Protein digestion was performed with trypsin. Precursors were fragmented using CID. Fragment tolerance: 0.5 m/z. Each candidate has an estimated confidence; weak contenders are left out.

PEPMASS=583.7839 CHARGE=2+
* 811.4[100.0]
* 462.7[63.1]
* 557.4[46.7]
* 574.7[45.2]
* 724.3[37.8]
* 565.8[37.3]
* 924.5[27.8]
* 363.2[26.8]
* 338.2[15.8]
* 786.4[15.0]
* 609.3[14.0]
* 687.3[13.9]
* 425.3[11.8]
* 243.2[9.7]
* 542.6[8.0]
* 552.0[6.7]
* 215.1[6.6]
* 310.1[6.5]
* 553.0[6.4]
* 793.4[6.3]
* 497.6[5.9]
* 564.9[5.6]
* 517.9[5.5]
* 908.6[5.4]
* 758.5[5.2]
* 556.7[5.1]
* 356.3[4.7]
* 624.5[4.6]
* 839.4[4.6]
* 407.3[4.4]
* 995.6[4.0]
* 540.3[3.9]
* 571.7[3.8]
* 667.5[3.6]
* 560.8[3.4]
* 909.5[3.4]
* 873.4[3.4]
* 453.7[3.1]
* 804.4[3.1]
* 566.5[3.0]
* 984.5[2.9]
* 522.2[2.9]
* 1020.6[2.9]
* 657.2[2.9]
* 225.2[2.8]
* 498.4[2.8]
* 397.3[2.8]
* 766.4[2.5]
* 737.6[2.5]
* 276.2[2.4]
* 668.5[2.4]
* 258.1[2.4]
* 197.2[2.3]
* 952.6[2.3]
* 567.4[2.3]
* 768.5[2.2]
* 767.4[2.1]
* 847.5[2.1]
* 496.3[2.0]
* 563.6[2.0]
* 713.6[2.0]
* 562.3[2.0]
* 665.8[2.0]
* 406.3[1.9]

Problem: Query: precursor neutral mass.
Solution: M = (m/z − 1.00728) × 2 = 1165.553 Da.

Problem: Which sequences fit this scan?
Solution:
#1 ELLSDM[Oxidation]VSEK - high

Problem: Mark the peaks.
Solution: {"y_2": 276.2, "y_3": 363.2, "y_5": 609.3, "y_6": 724.3, "y_7": 811.4, "y_8": 924.5, "y_8^2": 462.7, "b_2": 243.2, "b_3": 356.3, "b_7": 804.4, "y_2-H2O": 258.1, "y_7-H2O": 793.4, "b_2-H2O": 225.2, "b_3-H2O": 338.2, "b_4-H2O": 425.3, "b_5-H2O": 540.3, "b_6-H2O": 687.3, "b_7-H2O": 786.4, "b_8-H2O": 873.4, "a_2": 215.1, "prec-H2O^2": 574.7}

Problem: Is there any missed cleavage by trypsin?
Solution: There are none.

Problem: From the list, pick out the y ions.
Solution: y2, y3, y5, y6, y7 and y8.

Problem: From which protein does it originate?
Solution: Cell division protein FtsA (ftsA, P63764), residues 334 to 343.

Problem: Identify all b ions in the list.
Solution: b2, b3 and b7.